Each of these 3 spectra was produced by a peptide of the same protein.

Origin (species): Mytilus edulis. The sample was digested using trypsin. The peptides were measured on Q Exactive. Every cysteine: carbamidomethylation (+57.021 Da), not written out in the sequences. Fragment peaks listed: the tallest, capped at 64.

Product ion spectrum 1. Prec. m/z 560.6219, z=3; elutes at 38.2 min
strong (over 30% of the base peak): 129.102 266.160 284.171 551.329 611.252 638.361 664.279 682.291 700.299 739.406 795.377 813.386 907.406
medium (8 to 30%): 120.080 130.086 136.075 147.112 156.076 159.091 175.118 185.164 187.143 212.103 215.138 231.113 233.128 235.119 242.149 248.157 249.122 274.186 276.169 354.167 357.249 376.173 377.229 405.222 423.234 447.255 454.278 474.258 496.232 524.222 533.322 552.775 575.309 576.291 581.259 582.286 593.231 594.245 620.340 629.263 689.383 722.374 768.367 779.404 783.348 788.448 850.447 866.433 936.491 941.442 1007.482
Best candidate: EFQHSALQTSPGIHK
Estimated probability: 99%
Next best: none in contention
Annotation: y1 +K (147.112), y2 +H (284.171), y4 +GI (454.278), y5 +P (551.329), y5++ (276.169), y6 +S (638.361), y7 +T (739.406), b5 (629.263), b6 +A (700.299), b7 +L (813.386), b8 +Q (941.442), y1-H2O (129.102), y1-NH3 (130.086), y2-H2O (266.160), y7-NH3 (722.374), y8-NH3 (850.447), b4-H2O (524.222), b5-H2O (611.252), b6-H2O (682.291), b7-H2O (795.377), a2 (249.122), internal LQ (242.149), internal PGIH (405.222), imm. F (120.080)

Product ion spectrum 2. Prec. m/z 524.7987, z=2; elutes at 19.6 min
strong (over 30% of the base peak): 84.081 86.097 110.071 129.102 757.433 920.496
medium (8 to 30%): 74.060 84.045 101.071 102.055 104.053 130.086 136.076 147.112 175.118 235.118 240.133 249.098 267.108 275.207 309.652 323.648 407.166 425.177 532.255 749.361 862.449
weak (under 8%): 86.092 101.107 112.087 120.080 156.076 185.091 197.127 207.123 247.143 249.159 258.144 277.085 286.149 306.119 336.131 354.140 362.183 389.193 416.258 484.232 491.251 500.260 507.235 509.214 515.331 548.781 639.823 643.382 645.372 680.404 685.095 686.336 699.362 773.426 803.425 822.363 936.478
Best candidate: KYNQVLQR
Estimated probability: 99%
Next best: none in contention
Annotation: y1 +R (175.118), y3 +LQ (416.258), y4 +V (515.331), y5 +Q (643.382), y6 +N (757.433), y7 +Y (920.496), y2-NH3 (286.149), a1 (101.107), imm. Q-NH3 (84.045), imm. K-NH3 (84.081), imm. L/I (86.097), imm. Q (101.071), imm. R-NH3 (112.087), imm. Y (136.076)

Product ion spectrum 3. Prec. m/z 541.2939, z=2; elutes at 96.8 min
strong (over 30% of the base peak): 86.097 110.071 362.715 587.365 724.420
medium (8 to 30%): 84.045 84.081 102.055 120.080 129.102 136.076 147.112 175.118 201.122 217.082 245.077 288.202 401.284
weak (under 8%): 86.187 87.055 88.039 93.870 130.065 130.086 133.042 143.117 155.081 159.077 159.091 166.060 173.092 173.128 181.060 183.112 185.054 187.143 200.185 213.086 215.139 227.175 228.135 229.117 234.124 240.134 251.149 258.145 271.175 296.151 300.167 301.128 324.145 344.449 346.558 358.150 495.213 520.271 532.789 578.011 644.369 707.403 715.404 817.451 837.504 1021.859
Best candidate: DEIHWLLR
Estimated probability: 99%
Next best: none in contention
Annotation: y1 +R (175.118), y2 +L (288.202), y3 +L (401.284), y4 +W (587.365), y5 +H (724.420), y5++ (362.715), y6 +I (837.504), b2 +DE (245.077), b4 +IH (495.213), y2-NH3 (271.175), y5-NH3 (707.403), a1 (88.039), a2 (217.082), internal LL (227.175), internal IH (251.149), internal HW-CO (296.151), internal WL (300.167), internal HW (324.145), imm. E-H2O (84.045), imm. L/I (86.097), imm. E (102.055), imm. H (110.071), imm. W (159.091)

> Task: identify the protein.
NCKAP1 (MEDL_45277, A0A8S3TV25).

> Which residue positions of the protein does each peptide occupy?
EFQHSALQTSPGIHK (283-297), DEIHWLLR (337-344), KYNQVLQR (384-391).

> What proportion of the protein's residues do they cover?
Covered: 31 of 1293 residues = 2%.